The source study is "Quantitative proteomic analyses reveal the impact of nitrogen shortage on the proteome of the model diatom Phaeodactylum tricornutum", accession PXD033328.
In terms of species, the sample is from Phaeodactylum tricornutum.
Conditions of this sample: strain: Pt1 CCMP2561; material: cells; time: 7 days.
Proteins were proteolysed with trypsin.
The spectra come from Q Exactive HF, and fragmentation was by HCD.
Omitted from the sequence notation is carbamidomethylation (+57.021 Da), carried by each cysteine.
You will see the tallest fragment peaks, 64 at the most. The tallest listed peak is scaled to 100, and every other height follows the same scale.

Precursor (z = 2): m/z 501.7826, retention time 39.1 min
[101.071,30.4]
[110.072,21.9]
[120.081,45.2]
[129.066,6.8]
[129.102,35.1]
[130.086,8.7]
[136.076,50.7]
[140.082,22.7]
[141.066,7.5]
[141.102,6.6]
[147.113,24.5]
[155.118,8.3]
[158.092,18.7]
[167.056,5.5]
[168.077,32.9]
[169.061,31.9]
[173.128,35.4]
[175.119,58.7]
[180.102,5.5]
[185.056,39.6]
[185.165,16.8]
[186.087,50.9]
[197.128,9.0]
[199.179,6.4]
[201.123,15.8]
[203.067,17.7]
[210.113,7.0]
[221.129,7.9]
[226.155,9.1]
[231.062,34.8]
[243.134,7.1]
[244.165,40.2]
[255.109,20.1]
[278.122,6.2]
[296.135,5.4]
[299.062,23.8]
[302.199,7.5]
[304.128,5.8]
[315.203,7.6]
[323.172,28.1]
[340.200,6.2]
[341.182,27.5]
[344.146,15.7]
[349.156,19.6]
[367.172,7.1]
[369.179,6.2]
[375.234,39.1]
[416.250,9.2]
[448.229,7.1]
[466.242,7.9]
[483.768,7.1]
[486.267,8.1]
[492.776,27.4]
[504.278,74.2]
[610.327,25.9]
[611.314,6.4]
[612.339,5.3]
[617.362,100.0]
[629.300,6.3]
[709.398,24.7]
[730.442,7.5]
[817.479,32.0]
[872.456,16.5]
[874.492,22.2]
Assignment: QGSIIESIR
Probability: 99%
Lower-ranked matches: none in contention
Calculated mass: 1001.5506 Da
Intensity explained: 46%
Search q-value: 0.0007
Species: Phaeodactylum tricornutum
Peaks accounted for: 101.07: a_1, 158.09: a_2, 168.08: b_2-H2O, 169.06: b_2-NH3, 173.13: SI-CO internal, 175.12: y_1, 186.09: b_2, 201.12: SI internal, 243.13: IE internal, 255.11: b_3-H2O, 369.18: b_4-NH3, 375.23: y_3, 486.27: y_4-H2O, 492.78: precursor-H2O^2+, 504.28: y_4, 617.36: y_5, 730.44: y_6, 817.48: y_7, 874.49: y_8